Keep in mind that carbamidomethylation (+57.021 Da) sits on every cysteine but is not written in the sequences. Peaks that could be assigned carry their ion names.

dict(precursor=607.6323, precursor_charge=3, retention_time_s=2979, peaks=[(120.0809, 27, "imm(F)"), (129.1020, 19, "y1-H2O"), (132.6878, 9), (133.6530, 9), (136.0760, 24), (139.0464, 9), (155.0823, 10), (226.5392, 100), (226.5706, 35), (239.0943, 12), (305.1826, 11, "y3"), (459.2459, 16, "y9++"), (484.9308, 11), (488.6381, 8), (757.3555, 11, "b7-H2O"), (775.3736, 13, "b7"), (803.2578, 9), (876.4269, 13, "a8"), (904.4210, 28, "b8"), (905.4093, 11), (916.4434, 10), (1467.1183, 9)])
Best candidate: FGVREEGEPGDLVMTGK
Estimated confidence: possible
Other possibilities: n/a
Precursor neutral mass: 1819.875 Da

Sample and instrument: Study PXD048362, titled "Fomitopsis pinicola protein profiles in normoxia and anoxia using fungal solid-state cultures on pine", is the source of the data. Sample: Fomitopsis pinicola. Proteolysis was carried out with trypsin. Which instrument? Orbitrap Exploris 480.